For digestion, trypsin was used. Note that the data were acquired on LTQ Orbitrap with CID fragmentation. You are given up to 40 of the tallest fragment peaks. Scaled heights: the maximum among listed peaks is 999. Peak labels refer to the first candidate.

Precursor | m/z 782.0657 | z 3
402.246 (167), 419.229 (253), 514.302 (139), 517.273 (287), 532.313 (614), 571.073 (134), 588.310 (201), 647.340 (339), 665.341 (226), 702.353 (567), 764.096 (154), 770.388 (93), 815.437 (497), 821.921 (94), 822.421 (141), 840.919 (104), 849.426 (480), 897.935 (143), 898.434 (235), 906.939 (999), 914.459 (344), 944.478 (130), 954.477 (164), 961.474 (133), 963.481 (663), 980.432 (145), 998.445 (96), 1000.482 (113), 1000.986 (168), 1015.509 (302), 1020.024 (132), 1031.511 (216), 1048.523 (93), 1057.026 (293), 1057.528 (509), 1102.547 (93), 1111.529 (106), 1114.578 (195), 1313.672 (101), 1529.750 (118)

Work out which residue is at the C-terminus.
Arginine, written R.

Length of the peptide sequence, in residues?
Residues: 23.

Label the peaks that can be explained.
402.246: y4, 517.273: y5, 588.310: y6, 702.353: y7, 815.437: y8, 944.478: y9, 1031.511: y10, 1102.547: y11, 665.341: y13 2+, 849.426: y17 2+, 906.939: y18 2+, 963.481: y19 2+, 1020.024: y20 2+, 419.229: b4, 532.313: b5, 647.340: b6, 1015.509: b10, 1114.578: b11, 1313.672: b13, 1529.750: b15, 840.919: y17-NH3 2+, 897.935: y18-H2O 2+, 954.477: y19-H2O 2+, 514.302: b5-H2O, 898.434: b9-H2O

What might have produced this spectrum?
GTFIIDPDGVVQASEINADGIGR
Reliability: 0.99
Next best: none

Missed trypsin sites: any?
It has none.